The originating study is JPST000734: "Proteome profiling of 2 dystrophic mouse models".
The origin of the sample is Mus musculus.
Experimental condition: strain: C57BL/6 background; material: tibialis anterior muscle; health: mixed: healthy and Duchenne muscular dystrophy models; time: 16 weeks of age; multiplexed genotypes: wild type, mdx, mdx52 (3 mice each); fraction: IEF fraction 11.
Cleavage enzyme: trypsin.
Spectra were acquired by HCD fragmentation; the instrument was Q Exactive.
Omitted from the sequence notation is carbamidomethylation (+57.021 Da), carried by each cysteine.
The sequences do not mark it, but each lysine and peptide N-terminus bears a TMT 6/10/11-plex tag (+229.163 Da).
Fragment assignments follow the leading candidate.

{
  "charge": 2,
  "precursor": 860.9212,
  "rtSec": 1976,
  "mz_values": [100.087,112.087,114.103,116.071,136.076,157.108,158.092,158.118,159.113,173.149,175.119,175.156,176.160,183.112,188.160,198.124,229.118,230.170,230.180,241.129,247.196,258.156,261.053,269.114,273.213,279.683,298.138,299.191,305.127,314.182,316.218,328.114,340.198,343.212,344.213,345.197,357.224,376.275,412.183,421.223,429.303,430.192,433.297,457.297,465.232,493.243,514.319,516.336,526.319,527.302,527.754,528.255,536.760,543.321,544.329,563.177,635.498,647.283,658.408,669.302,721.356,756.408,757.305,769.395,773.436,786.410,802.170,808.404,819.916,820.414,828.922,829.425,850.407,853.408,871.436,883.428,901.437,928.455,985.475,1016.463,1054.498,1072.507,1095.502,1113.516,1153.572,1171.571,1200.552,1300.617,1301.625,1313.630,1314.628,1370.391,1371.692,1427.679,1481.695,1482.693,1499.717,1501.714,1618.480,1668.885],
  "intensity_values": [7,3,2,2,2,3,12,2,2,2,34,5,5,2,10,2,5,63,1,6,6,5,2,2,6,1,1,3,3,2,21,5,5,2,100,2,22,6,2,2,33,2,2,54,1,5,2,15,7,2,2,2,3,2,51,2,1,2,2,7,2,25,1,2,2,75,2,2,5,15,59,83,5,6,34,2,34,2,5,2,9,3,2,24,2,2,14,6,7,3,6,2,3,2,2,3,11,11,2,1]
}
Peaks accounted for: y1 +R at 175.119 | y3 +VM(ox) at 421.223 | y8 at 850.407 | b1 +N at 344.213 | b2 +L at 457.297 | b3 +S at 544.329 | b5 +PD at 756.408 | b6 +D at 871.436 | b7 +G at 928.455 | b8 +G at 985.475 | b9 +S at 1072.507 | b10 +V at 1171.571 | b11 +E at 1300.617 | y1-H2O at 157.108 | y1-NH3 at 158.092 | y2-CH4SO at 258.156 | y2-NH3 at 305.127 | y3-CH4SO at 357.224 | y8-CH4SO at 786.410 | y9-CH4SO at 901.437 | y10-CH4SO at 1016.463 | y11-CH4SO at 1113.516 | y12-CH4SO at 1200.552 | y13-CH4SO at 1313.630 | b3-H2O at 526.319 | b3-NH3 at 527.302 | b9-H2O at 1054.498 | b10-H2O at 1153.572 | a1 at 316.218 | a2 at 429.303 | a3 at 516.336 | parent-CH4SO(2+) at 828.922 | internal VE at 229.118 | internal PDD at 328.114 | Imm-R-NH3 at 112.087 | whole tag at 230.170 | parent-CH4SO(2+)+i at 829.425 | b11+i at 1301.625
Possible identities:
  NLSPDDGGSVEVM(ox)R	0.99
Molecular formula: C67[13C]4H118N19[15N]O27S; Matched intensity: 80%; Bonds covered: 11 of 13; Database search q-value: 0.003; Taxon: Mus musculus; Measured neutral mass: 1719.828 Da; Order taken from the database: P4-D5, V12-M13